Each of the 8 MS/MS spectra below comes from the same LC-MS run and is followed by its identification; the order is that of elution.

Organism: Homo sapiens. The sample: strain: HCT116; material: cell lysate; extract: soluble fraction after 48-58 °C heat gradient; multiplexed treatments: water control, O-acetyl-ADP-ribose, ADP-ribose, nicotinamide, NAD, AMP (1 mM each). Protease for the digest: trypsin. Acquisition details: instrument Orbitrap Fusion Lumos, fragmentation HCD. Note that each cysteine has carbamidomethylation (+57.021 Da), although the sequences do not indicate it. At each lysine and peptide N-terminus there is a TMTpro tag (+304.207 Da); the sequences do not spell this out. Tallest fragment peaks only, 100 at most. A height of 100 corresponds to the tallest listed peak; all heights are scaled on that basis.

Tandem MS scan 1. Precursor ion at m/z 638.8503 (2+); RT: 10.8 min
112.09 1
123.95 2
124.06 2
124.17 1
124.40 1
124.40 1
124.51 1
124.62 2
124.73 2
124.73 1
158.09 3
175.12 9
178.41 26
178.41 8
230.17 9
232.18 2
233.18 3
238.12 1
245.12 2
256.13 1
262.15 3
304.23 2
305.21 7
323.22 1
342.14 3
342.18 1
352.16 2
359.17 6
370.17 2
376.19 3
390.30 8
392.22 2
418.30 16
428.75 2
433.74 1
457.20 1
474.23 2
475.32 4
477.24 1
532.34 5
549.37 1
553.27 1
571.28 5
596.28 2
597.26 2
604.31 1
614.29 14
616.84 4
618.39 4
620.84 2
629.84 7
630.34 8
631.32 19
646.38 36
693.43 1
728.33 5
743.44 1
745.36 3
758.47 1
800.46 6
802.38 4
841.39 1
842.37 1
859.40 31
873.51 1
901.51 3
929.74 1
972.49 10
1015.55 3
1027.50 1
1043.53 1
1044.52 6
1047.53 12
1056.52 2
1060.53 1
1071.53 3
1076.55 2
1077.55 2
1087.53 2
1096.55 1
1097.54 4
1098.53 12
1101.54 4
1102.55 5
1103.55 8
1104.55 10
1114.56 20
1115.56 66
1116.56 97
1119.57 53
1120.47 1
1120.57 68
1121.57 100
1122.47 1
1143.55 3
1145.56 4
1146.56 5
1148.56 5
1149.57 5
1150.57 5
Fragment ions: 175.12 (y1), 262.15 (y2), 376.19 (y3), 477.24 (y4), 631.32 (y6), 745.36 (y7), 802.38 (y8), 859.40 (y9), 418.30 (b1), 475.32 (b2), 532.34 (b3), 646.38 (b4), 743.44 (b5), 800.46 (b6), 901.51 (b7), 1015.55 (b8), 158.09 (y1-NH3), 245.12 (y2-NH3), 359.17 (y3-NH3), 614.29 (y6-NH3), 728.33 (y7-NH3), 841.39 (y9-H2O), 842.37 (y9-NH3), 390.30 (a1), 618.39 (a4), 873.51 (a7), 629.84 (prec-H2O^2), 630.34 (prec-NH3^2), 238.12 (int PGT-H2O), 256.13 (int PGT), 370.17 (int NPGT), 457.20 (int PGTNS), 112.09 (imm R-NH3), 305.21 (whole tag)
Candidate: LGGNPGTNSR
Assignment confidence: 0.99
Not ruled out: none
Calculated mass: 1275.6856 Da | Intensity explained: 27% | Precursor neutral mass: 1275.686 Da | Residues the ladder does not order: none

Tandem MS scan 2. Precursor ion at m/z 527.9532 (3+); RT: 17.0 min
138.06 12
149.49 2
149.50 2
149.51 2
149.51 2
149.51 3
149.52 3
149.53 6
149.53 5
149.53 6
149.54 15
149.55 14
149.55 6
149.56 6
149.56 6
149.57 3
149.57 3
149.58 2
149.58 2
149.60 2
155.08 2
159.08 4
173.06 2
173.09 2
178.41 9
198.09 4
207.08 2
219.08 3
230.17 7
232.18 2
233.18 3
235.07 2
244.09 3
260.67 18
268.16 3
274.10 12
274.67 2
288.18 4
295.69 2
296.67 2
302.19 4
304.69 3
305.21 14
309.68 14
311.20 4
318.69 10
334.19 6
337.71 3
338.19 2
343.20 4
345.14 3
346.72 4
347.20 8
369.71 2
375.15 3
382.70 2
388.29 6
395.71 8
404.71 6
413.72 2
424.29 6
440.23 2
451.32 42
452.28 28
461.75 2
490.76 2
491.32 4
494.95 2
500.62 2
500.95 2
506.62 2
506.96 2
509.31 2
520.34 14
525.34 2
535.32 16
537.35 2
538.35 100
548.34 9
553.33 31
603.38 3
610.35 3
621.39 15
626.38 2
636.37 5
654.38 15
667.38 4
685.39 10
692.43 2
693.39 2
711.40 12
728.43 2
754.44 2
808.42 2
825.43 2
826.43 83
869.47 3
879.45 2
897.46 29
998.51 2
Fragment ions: 451.32 (y1), 538.35 (y2), 685.39 (y3), 343.20 (y3^2), 452.28 (b1), 553.33 (b2), 654.38 (b3), 711.40 (b4), 826.43 (b5), 897.46 (b6), 520.34 (y2-H2O), 260.67 (y2-H2O^2), 621.39 (y3-CH4SO), 667.38 (y3-H2O), 311.20 (y3-CH4SO^2), 334.19 (y3-H2O^2), 692.43 (y4-CH4SO), 369.71 (y4-H2O^2), 535.32 (b2-H2O), 636.37 (b3-H2O), 693.39 (b4-H2O), 808.42 (b5-H2O), 879.45 (b6-H2O), 424.29 (a1), 525.34 (a2), 626.38 (a3), 869.47 (a6), 506.62 (prec-CH4SO^3), 159.08 (int TG), 173.06 (int GD), 207.08 (int M[+15.9949]S-CO), 219.08 (int AM[+15.9949]), 235.07 (int M[+15.9949]S), 244.09 (int GDA), 274.10 (int TGD), 345.14 (int TGDA), 375.15 (int TTGD), 305.21 (whole tag), 506.96 (prec-CH4SO^3 isotope)
Candidate: FTTGDAM[+15.9949]SK
Assignment confidence: 0.99
Not ruled out: none
Calculated mass: 1580.8365 Da | Intensity explained: 67% | Precursor neutral mass: 1580.838 Da | Residues the ladder does not order: none

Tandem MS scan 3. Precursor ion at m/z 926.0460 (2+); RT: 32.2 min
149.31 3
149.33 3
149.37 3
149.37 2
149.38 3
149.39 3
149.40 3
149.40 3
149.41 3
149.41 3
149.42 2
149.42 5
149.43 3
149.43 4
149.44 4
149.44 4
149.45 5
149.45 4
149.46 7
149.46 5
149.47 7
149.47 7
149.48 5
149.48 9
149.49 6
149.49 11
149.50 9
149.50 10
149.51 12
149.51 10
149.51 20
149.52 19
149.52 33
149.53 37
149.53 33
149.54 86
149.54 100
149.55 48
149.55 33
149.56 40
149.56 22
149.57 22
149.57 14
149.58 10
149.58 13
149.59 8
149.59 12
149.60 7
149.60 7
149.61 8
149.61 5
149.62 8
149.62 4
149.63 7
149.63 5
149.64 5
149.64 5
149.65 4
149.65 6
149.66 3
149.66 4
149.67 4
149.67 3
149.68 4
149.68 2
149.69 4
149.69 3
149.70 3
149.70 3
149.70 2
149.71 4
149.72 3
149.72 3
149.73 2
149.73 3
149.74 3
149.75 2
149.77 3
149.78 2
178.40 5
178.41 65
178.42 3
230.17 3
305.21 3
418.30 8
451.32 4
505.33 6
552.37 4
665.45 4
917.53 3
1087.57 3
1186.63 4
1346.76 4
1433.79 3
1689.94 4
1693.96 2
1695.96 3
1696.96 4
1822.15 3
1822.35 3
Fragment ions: 451.32 (y1), 552.37 (y2), 665.45 (y3), 1346.76 (y9), 1433.79 (y10), 418.30 (b1), 505.33 (b2), 1087.57 (b7), 1186.63 (b8), 917.53 (prec-NH3^2), 305.21 (whole tag)
Candidate: LSPENNQVLTK
Assignment confidence: 0.90
Not ruled out: none
Calculated mass: 1850.0759 Da | Intensity explained: 5% | Precursor neutral mass: 1850.077 Da | Residues the ladder does not order: P3-Q7

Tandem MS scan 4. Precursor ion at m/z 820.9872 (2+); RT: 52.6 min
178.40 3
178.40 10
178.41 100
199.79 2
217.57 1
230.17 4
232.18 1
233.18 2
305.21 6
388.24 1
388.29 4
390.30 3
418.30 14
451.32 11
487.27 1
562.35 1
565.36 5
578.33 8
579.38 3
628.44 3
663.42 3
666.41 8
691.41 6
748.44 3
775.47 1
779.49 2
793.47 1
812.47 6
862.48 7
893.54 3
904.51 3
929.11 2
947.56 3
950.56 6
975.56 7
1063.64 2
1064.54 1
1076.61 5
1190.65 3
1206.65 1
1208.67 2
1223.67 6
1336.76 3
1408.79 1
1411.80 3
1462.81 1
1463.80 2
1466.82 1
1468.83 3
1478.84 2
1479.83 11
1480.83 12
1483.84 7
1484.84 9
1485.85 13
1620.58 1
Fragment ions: 451.32 (y1), 565.36 (y2), 666.41 (y3), 779.49 (y4), 893.54 (y5), 950.56 (y6), 1063.64 (y7), 1223.67 (y8), 418.30 (b1), 578.33 (b2), 691.41 (b3), 748.44 (b4), 862.48 (b5), 975.56 (b6), 1076.61 (b7), 1190.65 (b8), 1206.65 (y8-NH3), 390.30 (a1), 663.42 (a3), 947.56 (a6), 812.47 (prec-NH3^2), 305.21 (whole tag)
Candidate: LCIGNITNK
Assignment confidence: 0.99
Not ruled out: none
Calculated mass: 1639.9577 Da | Intensity explained: 35% | Precursor neutral mass: 1639.960 Da | Residues the ladder does not order: none

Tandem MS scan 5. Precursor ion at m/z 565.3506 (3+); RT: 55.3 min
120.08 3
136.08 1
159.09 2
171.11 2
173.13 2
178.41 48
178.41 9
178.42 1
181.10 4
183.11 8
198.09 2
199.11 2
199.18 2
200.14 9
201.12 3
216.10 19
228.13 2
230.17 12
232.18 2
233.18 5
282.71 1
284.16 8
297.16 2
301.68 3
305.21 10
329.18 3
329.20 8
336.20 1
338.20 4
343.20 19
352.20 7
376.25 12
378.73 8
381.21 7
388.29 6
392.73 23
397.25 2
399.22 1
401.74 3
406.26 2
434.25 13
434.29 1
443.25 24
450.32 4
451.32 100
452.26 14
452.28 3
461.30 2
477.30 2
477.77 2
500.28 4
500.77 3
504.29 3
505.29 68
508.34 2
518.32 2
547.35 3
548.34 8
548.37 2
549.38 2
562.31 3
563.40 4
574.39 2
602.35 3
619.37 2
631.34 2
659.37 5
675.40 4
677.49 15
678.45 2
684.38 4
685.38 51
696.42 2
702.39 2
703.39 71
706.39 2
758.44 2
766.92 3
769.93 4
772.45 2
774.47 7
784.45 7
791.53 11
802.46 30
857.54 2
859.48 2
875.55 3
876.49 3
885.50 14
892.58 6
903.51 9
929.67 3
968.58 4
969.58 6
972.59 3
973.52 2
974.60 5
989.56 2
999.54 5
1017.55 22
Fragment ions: 451.32 (y1), 282.71 (y2^2), 677.49 (y3), 791.53 (y4), 892.58 (y5), 376.25 (b1), 505.29 (b2), 602.35 (b3), 703.39 (b4), 802.46 (b5), 903.51 (b6), 1017.55 (b7), 434.29 (y1-NH3), 875.55 (y5-NH3), 685.38 (b4-H2O), 784.45 (b5-H2O), 885.50 (b6-H2O), 999.54 (b7-H2O), 477.30 (a2), 675.40 (a4), 774.47 (a5), 989.56 (a7), 171.11 (int PT-CO), 173.13 (int TV-CO), 181.10 (int PT-H2O), 183.11 (int TV-H2O), 198.09 (int TN-H2O), 199.11 (int PT), 200.14 (int NI-CO), 201.12 (int TV), 216.10 (int TN), 228.13 (int NI), 329.18 (int TNI), 399.22 (int PTVT), 305.21 (whole tag)
Candidate: AEPTVTNILK
Assignment confidence: 0.99
Not ruled out: none
Calculated mass: 1693.0271 Da | Intensity explained: 59% | Precursor neutral mass: 1693.030 Da | Residues the ladder does not order: none

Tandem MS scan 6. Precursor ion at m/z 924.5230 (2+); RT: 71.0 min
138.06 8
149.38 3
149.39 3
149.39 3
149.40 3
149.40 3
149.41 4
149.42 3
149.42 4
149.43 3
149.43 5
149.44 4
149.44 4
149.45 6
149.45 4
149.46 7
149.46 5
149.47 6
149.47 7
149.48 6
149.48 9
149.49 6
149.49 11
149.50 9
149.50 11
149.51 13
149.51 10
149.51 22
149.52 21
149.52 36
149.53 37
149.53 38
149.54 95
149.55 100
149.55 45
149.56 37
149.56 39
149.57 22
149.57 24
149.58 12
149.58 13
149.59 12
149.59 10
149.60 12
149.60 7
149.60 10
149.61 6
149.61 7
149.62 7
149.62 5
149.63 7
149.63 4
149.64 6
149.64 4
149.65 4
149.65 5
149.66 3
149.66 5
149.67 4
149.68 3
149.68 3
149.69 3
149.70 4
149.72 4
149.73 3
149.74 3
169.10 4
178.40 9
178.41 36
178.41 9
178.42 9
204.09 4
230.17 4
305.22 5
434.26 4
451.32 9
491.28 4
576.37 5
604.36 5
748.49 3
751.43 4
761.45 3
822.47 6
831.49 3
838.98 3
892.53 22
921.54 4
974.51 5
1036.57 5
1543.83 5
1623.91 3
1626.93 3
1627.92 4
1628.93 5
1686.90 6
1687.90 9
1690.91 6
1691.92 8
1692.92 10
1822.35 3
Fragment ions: 451.32 (y1), 434.26 (b1), 491.28 (b2), 604.36 (b3), 751.43 (b4), 822.47 (b5), 921.54 (b6), 1036.57 (b7), 748.49 (y4-CH4SO), 576.37 (a3), 892.53 (prec-CH4SO^2), 305.22 (whole tag)
Candidate: EGIFAVDTM[+15.9949]LK
Assignment confidence: 0.90
Not ruled out: none
Calculated mass: 1847.0360 Da | Intensity explained: 7% | Precursor neutral mass: 1847.031 Da | Residues the ladder does not order: T8-L10

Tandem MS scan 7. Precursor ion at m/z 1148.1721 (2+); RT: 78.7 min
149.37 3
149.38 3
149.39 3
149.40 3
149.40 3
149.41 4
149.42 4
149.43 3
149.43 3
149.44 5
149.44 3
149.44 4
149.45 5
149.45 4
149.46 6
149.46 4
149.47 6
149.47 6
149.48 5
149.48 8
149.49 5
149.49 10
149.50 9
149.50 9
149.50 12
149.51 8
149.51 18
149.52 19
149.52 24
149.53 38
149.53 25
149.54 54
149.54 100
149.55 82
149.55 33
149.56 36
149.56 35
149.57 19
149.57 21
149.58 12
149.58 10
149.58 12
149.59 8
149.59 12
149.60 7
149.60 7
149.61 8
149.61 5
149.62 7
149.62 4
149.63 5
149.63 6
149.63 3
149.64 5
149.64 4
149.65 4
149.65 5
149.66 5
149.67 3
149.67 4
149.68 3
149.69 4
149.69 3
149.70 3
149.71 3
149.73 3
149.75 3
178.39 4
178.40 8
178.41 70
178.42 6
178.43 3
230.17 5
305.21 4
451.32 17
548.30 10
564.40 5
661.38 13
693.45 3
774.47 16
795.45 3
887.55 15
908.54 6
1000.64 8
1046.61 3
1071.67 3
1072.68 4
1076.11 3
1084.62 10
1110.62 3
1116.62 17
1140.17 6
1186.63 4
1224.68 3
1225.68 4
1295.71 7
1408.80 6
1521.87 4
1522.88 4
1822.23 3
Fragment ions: 451.32 (y1), 564.40 (y2), 693.45 (y3), 908.54 (y5), 1224.68 (y8), 1295.71 (y9), 1408.80 (y10), 1521.87 (y11), 548.30 (b2), 661.38 (b3), 774.47 (b4), 887.55 (b5), 1000.64 (b6), 1071.67 (b7), 305.21 (whole tag), 1072.68 (b7 isotope), 1225.68 (y8 isotope), 1522.88 (y11 isotope)
Candidate: NEIIILANTTNTELK
Assignment confidence: 0.90
Not ruled out: none
Calculated mass: 2294.3343 Da | Intensity explained: 12% | Precursor neutral mass: 2294.330 Da | Residues the ladder does not order: N1-E2, N8-T10, N11-T12

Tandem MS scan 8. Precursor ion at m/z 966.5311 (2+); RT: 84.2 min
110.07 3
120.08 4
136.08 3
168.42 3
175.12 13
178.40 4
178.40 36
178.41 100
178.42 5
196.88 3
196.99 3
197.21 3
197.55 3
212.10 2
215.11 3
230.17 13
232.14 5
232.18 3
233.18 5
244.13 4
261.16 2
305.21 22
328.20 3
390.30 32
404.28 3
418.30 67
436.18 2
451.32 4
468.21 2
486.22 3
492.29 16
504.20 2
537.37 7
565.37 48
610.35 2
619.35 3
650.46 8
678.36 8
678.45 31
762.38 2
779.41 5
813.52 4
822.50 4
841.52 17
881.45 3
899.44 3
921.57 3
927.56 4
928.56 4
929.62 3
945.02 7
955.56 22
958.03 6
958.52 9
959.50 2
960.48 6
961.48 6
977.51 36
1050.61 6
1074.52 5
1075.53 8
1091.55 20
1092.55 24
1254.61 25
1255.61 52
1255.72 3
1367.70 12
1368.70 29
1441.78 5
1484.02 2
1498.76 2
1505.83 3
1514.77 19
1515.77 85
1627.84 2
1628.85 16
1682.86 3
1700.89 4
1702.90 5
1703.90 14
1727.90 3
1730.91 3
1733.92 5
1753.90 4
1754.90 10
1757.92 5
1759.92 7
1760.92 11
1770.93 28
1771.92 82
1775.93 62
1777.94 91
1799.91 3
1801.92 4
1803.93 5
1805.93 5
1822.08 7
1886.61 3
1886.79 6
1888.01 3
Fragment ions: 175.12 (y1), 232.14 (y2), 492.29 (y4), 678.36 (y6), 779.41 (y7), 977.51 (y9), 1091.55 (y10), 1254.61 (y11), 1367.70 (y12), 1514.77 (y13), 418.30 (b1), 565.37 (b2), 678.45 (b3), 841.52 (b4), 955.56 (b5), 215.11 (y2-NH3), 328.20 (y3-NH3), 762.38 (y7-NH3), 959.50 (y9-H2O), 960.48 (y9-NH3), 1074.52 (y10-NH3), 390.30 (a1), 537.37 (a2), 650.46 (a3), 813.52 (a4), 927.56 (a5), 486.22 (int PTTGE), 120.08 (imm F), 136.08 (imm Y), 305.21 (whole tag), 928.56 (a5 isotope), 961.48 (y9-NH3 isotope), 1092.55 (y10 isotope)
Candidate: LFIYNPTTGEFLGR
Assignment confidence: 0.99
Not ruled out: none
Calculated mass: 1931.0477 Da | Intensity explained: 37% | Precursor neutral mass: 1931.048 Da | Residues the ladder does not order: P6-T7, G9-E10, F11-L12